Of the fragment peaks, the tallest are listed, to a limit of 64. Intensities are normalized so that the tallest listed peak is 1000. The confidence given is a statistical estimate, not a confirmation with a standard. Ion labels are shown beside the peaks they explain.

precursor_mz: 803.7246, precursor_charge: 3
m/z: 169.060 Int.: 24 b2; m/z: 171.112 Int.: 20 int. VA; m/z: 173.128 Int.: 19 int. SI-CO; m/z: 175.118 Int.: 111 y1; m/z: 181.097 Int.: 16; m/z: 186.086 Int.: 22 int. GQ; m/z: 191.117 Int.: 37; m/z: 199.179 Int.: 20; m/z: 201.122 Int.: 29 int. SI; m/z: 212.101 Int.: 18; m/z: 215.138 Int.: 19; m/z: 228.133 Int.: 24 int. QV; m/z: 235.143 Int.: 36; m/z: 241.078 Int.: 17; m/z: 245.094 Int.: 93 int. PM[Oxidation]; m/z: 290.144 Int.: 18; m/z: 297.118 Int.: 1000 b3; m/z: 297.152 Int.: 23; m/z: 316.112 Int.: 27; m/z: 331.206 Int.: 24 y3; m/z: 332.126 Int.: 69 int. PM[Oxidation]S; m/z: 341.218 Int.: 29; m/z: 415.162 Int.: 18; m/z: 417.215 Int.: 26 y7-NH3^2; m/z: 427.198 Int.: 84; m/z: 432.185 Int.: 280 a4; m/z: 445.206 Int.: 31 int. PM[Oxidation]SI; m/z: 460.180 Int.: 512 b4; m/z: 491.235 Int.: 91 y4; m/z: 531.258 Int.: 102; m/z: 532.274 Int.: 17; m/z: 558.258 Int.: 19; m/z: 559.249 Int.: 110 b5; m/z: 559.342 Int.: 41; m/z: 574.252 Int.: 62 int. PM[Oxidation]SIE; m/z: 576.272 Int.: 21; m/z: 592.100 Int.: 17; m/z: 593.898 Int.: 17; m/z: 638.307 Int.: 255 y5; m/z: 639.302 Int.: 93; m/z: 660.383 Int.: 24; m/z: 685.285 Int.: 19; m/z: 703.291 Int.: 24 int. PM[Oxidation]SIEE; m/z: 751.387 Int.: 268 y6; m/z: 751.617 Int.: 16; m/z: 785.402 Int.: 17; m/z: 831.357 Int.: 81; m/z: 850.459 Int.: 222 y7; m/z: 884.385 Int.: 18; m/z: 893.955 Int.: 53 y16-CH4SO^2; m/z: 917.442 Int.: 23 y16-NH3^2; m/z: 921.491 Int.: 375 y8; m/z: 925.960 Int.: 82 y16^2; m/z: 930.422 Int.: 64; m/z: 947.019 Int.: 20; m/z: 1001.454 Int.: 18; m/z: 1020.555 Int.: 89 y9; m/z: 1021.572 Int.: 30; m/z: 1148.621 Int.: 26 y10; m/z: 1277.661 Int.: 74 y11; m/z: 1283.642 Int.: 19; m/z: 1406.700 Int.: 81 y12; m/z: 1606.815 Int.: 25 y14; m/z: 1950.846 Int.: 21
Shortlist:
1) [Gln->pyro-Glu]-QGQYVPM[Oxidation]SIEEQVAVIFC[Carbamidomethyl]GVR | 99%
Molecular formula: C106H165N27O33S2 | Calculated monoisotopic mass: 2408.1505 Da | Error: +0.6 ppm | Share of listed intensity explained: 80% | Cleavages seen: 16 of 20 | Source protein: ATP synthase subunit alpha (TRIADDRAFT_63713, B3RR48) | Protein positions: 374-394 | Neutral mass: 2408.152 Da

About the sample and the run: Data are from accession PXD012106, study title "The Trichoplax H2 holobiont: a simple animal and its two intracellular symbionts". The biological source of the sample is Trichoplax sp. H2. The sample: material: whole animals. Cleavage enzyme: trypsin. Tandem mass spectra were obtained on Q Exactive by means of HCD fragmentation.